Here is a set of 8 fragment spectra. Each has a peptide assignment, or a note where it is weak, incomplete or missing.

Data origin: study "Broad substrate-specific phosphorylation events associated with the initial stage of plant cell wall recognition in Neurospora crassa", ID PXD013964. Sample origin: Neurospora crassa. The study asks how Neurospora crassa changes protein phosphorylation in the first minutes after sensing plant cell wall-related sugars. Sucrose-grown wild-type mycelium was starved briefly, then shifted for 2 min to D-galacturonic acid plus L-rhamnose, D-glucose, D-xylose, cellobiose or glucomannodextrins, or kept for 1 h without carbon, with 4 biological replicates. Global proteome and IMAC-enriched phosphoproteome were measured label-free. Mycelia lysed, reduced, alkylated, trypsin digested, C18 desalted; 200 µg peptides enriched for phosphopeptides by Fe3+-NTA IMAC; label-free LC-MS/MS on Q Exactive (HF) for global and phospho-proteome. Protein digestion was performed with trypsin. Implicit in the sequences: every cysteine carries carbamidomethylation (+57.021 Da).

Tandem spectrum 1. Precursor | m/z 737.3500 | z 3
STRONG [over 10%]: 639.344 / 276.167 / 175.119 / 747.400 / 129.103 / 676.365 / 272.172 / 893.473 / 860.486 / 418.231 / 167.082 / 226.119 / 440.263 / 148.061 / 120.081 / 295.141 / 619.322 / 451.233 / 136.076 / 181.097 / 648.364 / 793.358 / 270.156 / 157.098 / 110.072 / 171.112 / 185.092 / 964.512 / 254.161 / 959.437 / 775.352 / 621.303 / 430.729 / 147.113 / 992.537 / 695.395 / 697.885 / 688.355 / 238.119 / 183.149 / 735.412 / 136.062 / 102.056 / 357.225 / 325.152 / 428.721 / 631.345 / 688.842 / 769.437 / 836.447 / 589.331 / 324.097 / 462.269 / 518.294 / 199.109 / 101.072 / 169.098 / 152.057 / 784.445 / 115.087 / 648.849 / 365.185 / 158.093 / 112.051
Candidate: GVS[Phospho]PQPAPS[Phospho]ASPLLASATIER picked at isotope +1
Reliability: 55%
Lower-ranked matches: GVS[Phospho]PQPAPSAS[Phospho]PLLASATIER picked at isotope +1 [40%]
The peaks do not settle the modification site.
Protein match: LIM zinc-binding domain-containing protein (NCU06668, Q1K6Y8)
Position in protein: 567-587
Labelled peaks for the leading candidate:
175.119 → y1
518.294 → y4
589.331 → y5
676.365 → y6
747.400 → y7
860.486 → y8
157.098 → b2
324.097 → b3
158.093 → y1-NH3
697.885 → y14-H3PO4^2
226.119 → b3-H3PO4
451.233 → b5-H3PO4
619.322 → b7-H3PO4
129.103 → a2
101.072 → imm Q
102.056 → imm E

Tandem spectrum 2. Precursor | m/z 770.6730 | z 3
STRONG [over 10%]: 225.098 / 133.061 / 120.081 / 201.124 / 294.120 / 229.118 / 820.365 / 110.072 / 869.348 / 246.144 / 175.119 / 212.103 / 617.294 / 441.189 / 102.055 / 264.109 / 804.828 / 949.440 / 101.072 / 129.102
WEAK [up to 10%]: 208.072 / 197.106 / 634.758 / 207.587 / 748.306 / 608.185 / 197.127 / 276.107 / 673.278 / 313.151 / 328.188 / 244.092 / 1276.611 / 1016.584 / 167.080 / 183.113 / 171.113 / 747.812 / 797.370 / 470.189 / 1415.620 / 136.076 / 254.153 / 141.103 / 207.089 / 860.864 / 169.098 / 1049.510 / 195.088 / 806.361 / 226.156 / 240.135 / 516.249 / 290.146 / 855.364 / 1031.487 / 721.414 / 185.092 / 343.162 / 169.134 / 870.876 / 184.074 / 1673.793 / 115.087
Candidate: SHS[Phospho]FSYPRPEPENEVLDIN
Reliability: 90%
Lower-ranked matches: SHSFS[Phospho]YPRPEPENEVLDIN [10%]
The peaks do not settle the modification site.
Precursor mass error: -1.3 ppm
Protein match: Transmembrane domain transporter (NCU03783, Q1K7A0)
Position in protein: 231-249
Order taken from the database: S1-H2, S3-E10, P11-E12, V15-D17
Labelled peaks for the leading candidate:
133.061 → y1
246.144 → y2
225.098 → b2
634.758 → b10^2
747.812 → b12^2
804.828 → b13^2
869.348 → b14^2
229.118 → y2-NH3
343.162 → y3-H2O
207.089 → b2-H2O
294.120 → b3-H3PO4
441.189 → b4-H3PO4
608.185 → b5-H2O
820.365 → b14-H3PO4^2
197.106 → a2
244.092 → internal-EN
328.188 → internal-VLD
470.189 → internal-EPEN
102.055 → imm E
110.072 → imm H
120.081 → imm F
136.076 → imm Y

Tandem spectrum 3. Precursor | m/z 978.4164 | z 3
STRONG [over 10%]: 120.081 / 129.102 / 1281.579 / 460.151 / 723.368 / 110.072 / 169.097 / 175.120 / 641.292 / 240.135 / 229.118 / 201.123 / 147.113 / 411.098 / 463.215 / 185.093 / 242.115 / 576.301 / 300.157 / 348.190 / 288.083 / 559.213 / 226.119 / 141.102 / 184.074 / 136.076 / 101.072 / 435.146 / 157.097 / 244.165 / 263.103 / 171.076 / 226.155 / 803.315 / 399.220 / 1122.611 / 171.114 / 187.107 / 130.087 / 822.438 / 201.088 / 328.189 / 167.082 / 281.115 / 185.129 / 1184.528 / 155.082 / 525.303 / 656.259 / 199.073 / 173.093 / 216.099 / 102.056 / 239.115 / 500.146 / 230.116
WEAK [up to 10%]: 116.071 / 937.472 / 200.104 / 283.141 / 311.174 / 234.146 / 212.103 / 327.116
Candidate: TAS[Phospho]SDTEFFDGDVVVPSCDVFLDNSK picked at isotope +2
Reliability: 40%
Lower-ranked matches: TASSDT[Phospho]EFFDGDVVVPSCDVFLDNSK picked at isotope +2 [30%]; TASS[Phospho]DTEFFDGDVVVPSCDVFLDNSK picked at isotope +2 [15%]; something unlisted [15%]
The peaks do not settle the modification site.
Protein match: Choline kinase N-terminal domain-containing protein (NCU03176, V5IPH7)
Position in protein: 238-263
Labelled peaks for the leading candidate:
147.113 → y1
234.146 → y2
348.190 → y3
463.215 → y4
576.301 → y5
723.368 → y6
822.438 → y7
937.472 → y8
1184.528 → y10
1281.579 → y11
641.292 → y11^2
173.093 → b2
129.102 → y1-H2O
130.087 → y1-NH3
155.082 → b2-H2O
242.115 → b3-H3PO4
288.083 → internal-DGD
460.151 → internal-PSCD
102.056 → imm E
120.081 → imm F

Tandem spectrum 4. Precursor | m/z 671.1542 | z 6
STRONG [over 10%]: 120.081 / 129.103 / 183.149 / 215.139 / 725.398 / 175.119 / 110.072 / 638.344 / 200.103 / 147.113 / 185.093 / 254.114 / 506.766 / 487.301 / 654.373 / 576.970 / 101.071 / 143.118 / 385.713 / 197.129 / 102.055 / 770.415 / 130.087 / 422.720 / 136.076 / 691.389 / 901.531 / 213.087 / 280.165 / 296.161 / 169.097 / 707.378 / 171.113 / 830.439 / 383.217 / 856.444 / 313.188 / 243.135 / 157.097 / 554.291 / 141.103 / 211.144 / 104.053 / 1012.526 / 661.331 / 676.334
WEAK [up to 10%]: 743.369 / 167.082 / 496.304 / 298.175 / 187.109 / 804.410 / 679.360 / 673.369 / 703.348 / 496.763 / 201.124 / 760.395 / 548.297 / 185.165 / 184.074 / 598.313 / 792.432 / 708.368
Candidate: EIAQPTGDKTAAQFSVS[Phospho]PSTFQSPISSSSFMASALAHR picked at isotope +2
Reliability: 20%
Lower-ranked matches: EIAQPTGDKTAAQFSVSPSTFQS[Phospho]PISSSSFMASALAHR picked at isotope +2 [15%]; EIAQPTGDKTAAQFS[Phospho]VSPSTFQSPISSSSFMASALAHR picked at isotope +2 [5%]; something unlisted [60%]
The peaks do not settle the modification site.
Labelled peaks for the leading candidate:
175.119 → y1
383.217 → y3
496.304 → y4
654.373 → y6
725.398 → y7
856.444 → y8
676.334 → y13^2
243.135 → b2
708.368 → y7-NH3
296.161 → b3-H2O
102.055 → a1
215.139 → a2
280.165 → internal-SPI-H2O
298.175 → internal-SPI
313.188 → internal-IAQ
101.071 → imm Q
104.053 → imm M
110.072 → imm H
120.081 → imm F

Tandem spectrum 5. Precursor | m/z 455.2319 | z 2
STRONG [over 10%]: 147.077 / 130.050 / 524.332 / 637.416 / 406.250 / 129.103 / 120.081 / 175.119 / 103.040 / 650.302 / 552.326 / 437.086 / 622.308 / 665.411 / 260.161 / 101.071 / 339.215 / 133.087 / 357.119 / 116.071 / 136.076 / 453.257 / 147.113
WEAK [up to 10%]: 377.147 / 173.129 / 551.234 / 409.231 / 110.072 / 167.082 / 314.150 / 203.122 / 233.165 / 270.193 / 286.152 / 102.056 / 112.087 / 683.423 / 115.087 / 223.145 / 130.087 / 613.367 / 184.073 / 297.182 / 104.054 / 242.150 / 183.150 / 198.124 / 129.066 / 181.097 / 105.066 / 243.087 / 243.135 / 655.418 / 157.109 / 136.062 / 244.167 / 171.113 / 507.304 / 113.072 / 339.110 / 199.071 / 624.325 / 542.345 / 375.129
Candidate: RLS[Phospho]GGVLQ
Reliability: 99%
Lower-ranked matches: none close
Precursor mass error: +1.3 ppm
Protein match: pH-response transcription factor pacc-1 (pacc-1, Q7RVQ8)
Position in protein: 491-498
Order taken from the database: R1-L2, S3-G5
Labelled peaks:
147.077 → y1
260.161 → y2
270.193 → b2
551.234 → b5
650.302 → b6
129.066 → y1-H2O
130.050 → y1-NH3
242.150 → y2-H2O
243.135 → y2-NH3
339.215 → b3-H3PO4
453.257 → b5-H3PO4
552.326 → b6-H3PO4
665.411 → b7-H3PO4
622.308 → a6
101.071 → imm Q
112.087 → imm R-NH3

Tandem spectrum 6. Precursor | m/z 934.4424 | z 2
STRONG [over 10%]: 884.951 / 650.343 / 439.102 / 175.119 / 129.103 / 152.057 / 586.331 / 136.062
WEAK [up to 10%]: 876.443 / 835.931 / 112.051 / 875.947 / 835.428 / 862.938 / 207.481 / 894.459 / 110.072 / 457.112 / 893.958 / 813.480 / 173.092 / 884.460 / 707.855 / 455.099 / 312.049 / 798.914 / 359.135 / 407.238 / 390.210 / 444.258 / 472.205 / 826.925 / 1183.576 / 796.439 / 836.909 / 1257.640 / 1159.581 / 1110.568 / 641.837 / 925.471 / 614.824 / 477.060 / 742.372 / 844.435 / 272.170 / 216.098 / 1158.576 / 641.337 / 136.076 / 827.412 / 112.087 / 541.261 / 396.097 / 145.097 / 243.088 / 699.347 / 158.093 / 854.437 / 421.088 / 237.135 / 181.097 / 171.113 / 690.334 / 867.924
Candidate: TAIS[Phospho]DATGQEARPVSQR picked at isotope +1
Reliability: 99%
Lower-ranked matches: none close
Protein match: S-adenosyl-L-methionine-dependent methyltransferase (NCU00401, U9W8L7)
Position in protein: 436-452
Order taken from the database: T1-A2, I3-S4, T7-R12, P13-V14, S15-Q16
Labelled peaks:
175.119 → y1
390.210 → y3
586.331 → y5
614.824 → y11^2
650.343 → y12^2
707.855 → y13^2
173.092 → b2
158.093 → y1-NH3
796.439 → y7-NH3
1110.568 → y10-NH3
641.337 → y12-H2O^2
699.347 → y13-NH3^2
742.372 → y14-H3PO4^2
798.914 → y15-H3PO4^2
541.261 → b6-H3PO4
1183.576 → b12-H3PO4
145.097 → a2
884.951 → precursor-H3PO4^2
216.098 → internal-SQ
112.087 → imm R-NH3
641.837 → y12-H2O^2+i

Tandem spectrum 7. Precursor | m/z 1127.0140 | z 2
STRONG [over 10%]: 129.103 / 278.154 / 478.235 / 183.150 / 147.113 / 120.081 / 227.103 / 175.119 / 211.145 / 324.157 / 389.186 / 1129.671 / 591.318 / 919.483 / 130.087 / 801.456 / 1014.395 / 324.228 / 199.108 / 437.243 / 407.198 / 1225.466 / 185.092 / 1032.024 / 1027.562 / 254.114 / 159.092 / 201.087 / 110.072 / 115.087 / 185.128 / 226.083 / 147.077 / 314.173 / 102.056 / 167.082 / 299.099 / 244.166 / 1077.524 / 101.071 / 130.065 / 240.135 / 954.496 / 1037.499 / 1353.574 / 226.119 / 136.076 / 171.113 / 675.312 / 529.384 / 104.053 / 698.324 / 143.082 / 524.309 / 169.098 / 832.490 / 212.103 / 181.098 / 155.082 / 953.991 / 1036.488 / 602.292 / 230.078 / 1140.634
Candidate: SCS[Phospho]PNNRTDIPEPIIAEMK picked at isotope +1
Reliability: 65%
Lower-ranked matches: S[Phospho]CSPNNRTDIPEPIIAEMK picked at isotope +1 [30%]
The peaks do not settle the modification site.
Protein match: CBM21 domain-containing protein (NCU08779, U9W3Q8)
Position in protein: 155-173
Labelled peaks for the leading candidate:
147.113 → y1
278.154 → y2
407.198 → y3
478.235 → y4
591.318 → y5
801.456 → y7
1027.562 → y9
1140.634 → y10
919.483 → y16^2
1225.466 → b10
129.103 → y1-H2O
130.087 → y1-NH3
389.186 → y3-H2O
953.991 → y17-H3PO4^2
1353.574 → b12-H3PO4
1077.524 → precursor-H3PO4^2
314.173 → internal-IAE
324.157 → internal-PEP
324.228 → internal-PII
437.243 → internal-IPEP
524.309 → internal-PIIAE
698.324 → internal-PNNRTD
102.056 → imm E
104.053 → imm M
954.496 → y17-H3PO4^2+i

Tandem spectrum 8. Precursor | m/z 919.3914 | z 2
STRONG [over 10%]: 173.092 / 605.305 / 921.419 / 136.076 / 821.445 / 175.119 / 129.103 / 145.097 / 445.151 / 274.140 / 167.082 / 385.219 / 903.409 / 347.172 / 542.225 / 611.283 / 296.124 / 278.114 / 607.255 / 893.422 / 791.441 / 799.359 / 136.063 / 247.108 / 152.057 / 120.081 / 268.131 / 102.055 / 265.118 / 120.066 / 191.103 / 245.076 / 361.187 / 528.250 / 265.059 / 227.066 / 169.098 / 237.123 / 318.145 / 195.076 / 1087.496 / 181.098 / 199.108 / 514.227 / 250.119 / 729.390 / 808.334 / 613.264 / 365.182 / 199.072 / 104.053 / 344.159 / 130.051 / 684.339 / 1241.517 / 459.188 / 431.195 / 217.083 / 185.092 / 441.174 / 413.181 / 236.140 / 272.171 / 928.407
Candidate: KTMMDGGSLPS[Phospho]PTYTAT
Reliability: 85%
Lower-ranked matches: something unlisted [15%]
Precursor mass error: +0.4 ppm
Protein match: Cell pattern formation-associated protein asm-1 (Asm-1, Q1K6U0)
Position in protein: 612-628
Order taken from the database: K1-M3, M4-D5, G6-S8, P10-T15
Labelled peaks:
120.066 → y1
191.103 → y2
361.187 → b3
607.255 → b5
808.334 → b8
921.419 → b9
102.055 → y1-H2O
173.092 → y2-H2O
274.140 → y3-H2O
903.409 → b9-H2O
1087.496 → b11-H3PO4
893.422 → a9
104.053 → imm M
136.076 → imm Y